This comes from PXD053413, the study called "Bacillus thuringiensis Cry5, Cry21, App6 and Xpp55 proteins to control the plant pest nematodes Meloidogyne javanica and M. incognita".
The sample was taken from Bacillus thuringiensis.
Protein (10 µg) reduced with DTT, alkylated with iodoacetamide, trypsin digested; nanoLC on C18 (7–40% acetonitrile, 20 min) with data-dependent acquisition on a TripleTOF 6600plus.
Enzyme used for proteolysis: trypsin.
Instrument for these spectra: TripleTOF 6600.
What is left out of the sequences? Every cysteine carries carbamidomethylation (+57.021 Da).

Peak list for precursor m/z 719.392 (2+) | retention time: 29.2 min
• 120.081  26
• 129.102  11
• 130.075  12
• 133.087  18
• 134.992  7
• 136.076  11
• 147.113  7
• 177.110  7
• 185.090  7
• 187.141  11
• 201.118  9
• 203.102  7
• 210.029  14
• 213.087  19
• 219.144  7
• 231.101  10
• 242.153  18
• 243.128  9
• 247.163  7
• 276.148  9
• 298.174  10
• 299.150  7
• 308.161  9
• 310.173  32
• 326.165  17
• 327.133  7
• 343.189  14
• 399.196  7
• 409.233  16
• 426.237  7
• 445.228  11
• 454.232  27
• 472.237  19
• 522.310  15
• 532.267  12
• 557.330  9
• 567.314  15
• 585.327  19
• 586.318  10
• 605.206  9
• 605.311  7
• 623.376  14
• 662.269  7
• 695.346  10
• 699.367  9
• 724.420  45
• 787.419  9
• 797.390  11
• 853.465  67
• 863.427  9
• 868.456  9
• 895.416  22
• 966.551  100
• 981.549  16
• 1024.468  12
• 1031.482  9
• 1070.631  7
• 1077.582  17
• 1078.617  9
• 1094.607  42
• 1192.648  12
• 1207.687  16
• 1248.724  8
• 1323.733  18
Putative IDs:
- ETLQLETTIVYK - very high
Modified residues: none | Formula: C65H108N14O22 | Calculated monoisotopic mass: 1436.7763 Da | Matched intensity: 54% | Cleavages seen: 8 of 11 | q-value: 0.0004 | Stretches of unproven order: E1-T2, T8-V10
Matched peaks:
- y1, 147.113
- y2, 310.173
- y5, 623.376
- y6, 724.420
- y7, 853.465
- y8, 966.551
- y9, 1094.607
- y10, 1207.687
- b2, 231.101
- b4, 472.237
- b5, 585.327
- y1-H2O, 129.102
- y9-NH3, 1077.582
- b2-H2O, 213.087
- b3-H2O, 326.165
- b4-H2O, 454.232
- b5-H2O, 567.314
- b7-H2O, 797.390
- a2, 203.102
- a5, 557.330
- internal LETT, 445.228
- imm(Y), 136.076